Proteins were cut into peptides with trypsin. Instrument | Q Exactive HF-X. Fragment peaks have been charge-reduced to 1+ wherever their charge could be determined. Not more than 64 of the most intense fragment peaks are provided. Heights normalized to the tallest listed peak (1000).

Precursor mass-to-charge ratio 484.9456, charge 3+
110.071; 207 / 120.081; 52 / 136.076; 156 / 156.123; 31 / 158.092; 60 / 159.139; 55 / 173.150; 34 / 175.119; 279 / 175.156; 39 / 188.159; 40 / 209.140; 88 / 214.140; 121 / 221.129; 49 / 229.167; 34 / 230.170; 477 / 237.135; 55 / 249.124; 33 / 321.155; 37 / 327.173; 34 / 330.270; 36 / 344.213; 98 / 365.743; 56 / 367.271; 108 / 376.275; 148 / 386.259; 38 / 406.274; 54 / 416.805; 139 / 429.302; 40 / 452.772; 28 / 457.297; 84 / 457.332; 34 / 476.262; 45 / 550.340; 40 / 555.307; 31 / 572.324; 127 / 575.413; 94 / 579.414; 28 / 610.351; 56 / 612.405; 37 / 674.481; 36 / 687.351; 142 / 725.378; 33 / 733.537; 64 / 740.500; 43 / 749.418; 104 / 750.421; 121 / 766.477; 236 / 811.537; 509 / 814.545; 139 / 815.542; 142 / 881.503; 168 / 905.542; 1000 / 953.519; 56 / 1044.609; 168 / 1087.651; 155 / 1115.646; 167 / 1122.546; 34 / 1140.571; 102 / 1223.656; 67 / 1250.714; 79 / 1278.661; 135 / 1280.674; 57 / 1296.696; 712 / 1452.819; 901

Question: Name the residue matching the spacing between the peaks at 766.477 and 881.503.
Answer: Subtraction gives 115.026, which matches the residue mass of aspartate (D) (115.027).

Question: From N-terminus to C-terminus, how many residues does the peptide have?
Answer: A total of 8 residues.

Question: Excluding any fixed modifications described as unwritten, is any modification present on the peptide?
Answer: Yes, this peptide has a TMT 6/10/11-plex tag on the N-terminus and a TMT 6/10/11-plex tag on K5.

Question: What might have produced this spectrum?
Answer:
- (tmt)-NLDDK(tmt)AYR | high, 99%

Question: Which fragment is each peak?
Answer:
Imm-Y: 136.076
y1-NH3: 158.092
y1: 175.119
tag ion: 230.170
y2-NH3: 321.155
b1: 344.213
a2: 429.302
b2: 457.297
y7++: 555.307
b3: 572.324
b4: 687.351
y4: 766.477
y5: 881.503
b5: 1044.609
a6: 1087.651
b6: 1115.646
precursor: 1452.819

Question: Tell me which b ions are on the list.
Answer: b1, b2, b3, b4, b5 and b6.

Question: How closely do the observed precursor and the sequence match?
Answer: With a calculated m/z of 484.9452, the error comes to +0.8 ppm.